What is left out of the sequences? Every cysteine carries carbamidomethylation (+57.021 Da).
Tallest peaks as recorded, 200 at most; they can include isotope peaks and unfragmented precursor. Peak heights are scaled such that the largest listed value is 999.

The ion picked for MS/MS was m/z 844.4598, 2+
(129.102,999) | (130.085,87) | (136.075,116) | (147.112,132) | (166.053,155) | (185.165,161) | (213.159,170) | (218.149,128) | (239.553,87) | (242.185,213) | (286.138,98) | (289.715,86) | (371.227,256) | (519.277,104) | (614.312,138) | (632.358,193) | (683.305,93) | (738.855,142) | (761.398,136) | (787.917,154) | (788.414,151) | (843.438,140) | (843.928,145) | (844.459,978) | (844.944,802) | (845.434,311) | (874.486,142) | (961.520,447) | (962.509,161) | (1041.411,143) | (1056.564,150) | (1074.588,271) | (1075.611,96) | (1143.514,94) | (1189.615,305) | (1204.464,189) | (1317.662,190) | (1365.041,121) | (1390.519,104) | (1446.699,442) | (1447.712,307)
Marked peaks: 147.112 -> y1; 218.149 -> y2; 519.277 -> y5; 632.358 -> y6; 761.398 -> y7; 874.486 -> y8; 961.520 -> y9; 1074.588 -> y10; 1189.615 -> y11; 1317.662 -> y12; 787.917 -> y14^2; 242.185 -> b2; 371.227 -> b3; 614.312 -> b5; 1056.564 -> b9; 129.102 -> y1-H2O; 130.085 -> y1-NH3; 844.459 -> prec^2; 788.414 -> y14^2+i
First choice: LKEQDLSIELTEAAK
Conf.: 0.99
Could also be: none in contention
Modifications: none
Calculated monoisotopic mass: 1686.9040 Da
Precursor error: +0.6 ppm
Protein match: ClpC (BATR1942_19040, A0ABN3ZFB9)
Protein positions: 734-748
Taxon: Bacillus atrophaeus
Precursor neutral mass: 1686.905 Da
Residues whose order the peaks leave open: T11-A13

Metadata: Taxonomy: Bacillus atrophaeus ATCC 9372. Shotgun proteomics was used to catalogue the proteome of Bacillus atrophaeus spores, a biological indicator used to test decontamination procedures. Four spore protein samples were analysed. The sample: strain: ATCC 9372; material: spores; extract: SDS-PAGE single band, trypsin digest. enzyme=trypsin. Mass spectrometer: Q Exactive HF.